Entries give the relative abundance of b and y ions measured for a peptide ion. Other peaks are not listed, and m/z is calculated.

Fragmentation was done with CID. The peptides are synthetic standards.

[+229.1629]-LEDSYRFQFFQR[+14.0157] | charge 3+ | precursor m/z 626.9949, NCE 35
189.1346 | 0.04 = y1
317.1932 | 0.01 = y2
343.2543 | 0.08 = b1
464.2616 | 0.07 = y3
472.2969 | 0.16 = b2
497.2638 | 0.11 = b6++
521.7827 | 0.04 = y7++
570.7980 | 0.07 = b7++
587.3238 | 0.97 = b3
603.3143 | 0.11 = y8++
611.3300 | 0.18 = y4
634.8273 | 0.05 = b8++
646.8304 | 1.00 = y9++
674.3558 | 0.09 = b4
704.3439 | 0.18 = y10++
708.3615 | 0.15 = b9++
739.3886 | 0.11 = y5
768.8651 | 0.13 = y11++
781.8957 | 0.22 = b10++
837.4192 | 0.10 = b5
845.9250 | 0.53 = b11++
886.4570 | 0.14 = y6

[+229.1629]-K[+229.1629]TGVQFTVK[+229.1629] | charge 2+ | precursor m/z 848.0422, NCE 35
376.2757 | 1.00 = y1
475.3441 | 0.39 = y2
486.8158 | 0.07 = b5++
560.3500 | 0.17 = b6++
576.3918 | 0.41 = y3
587.4281 | 0.85 = b1
610.8738 | 0.24 = b7++
660.4080 | 0.28 = b8++
688.4758 | 0.19 = b2
723.4603 | 0.43 = y4
745.4973 | 0.28 = b3
851.5188 | 0.04 = y5
950.5872 | 0.07 = y6
972.6243 | 0.44 = b5
1007.6087 | 0.41 = y7
1108.6564 | 0.96 = y8
1119.6926 | 0.39 = b6
1220.7404 | 0.50 = b7
1319.8087 | 0.69 = b8

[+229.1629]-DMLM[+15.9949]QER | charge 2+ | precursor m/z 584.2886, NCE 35
175.1190 | 0.29 = y1
304.1616 | 0.11 = y2
345.1971 | 1.00 = b1
432.2201 | 0.14 = y3
476.2376 | 0.44 = b2
589.3217 | 0.64 = b3
692.3396 | 0.16 = y5
736.3571 | 0.60 = b4
823.3801 | 0.69 = y6
864.4156 | 0.32 = b5
993.4583 | 0.96 = b6

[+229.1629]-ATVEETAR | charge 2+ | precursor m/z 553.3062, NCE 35
175.1190 | 0.22 = y1
246.1561 | 0.05 = y2
301.2073 | 0.21 = b1
303.1481 | 0.05 = y5++
347.2037 | 0.71 = y3
402.2550 | 0.15 = b2
403.2061 | 0.02 = y7++
476.2463 | 0.79 = y4
501.3234 | 0.31 = b3
605.2889 | 0.11 = y5
630.3660 | 0.93 = b4
704.3574 | 0.14 = y6
759.4086 | 1.00 = b5
805.4050 | 0.37 = y7
860.4563 | 0.30 = b6
931.4934 | 0.35 = b7

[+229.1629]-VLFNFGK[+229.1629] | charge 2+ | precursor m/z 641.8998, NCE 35
329.2386 | 0.63 = b1
376.2757 | 0.08 = y1
421.2421 | 0.03 = y5++
433.2972 | 0.36 = y2
442.3227 | 0.63 = b2
477.7841 | 0.03 = y6++
580.3656 | 0.32 = y3
589.3911 | 0.41 = b3
694.4086 | 0.51 = y4
703.4340 | 0.31 = b4
841.4769 | 0.75 = y5
850.5024 | 0.19 = b5
907.5239 | 0.08 = b6
954.5610 | 1.00 = y6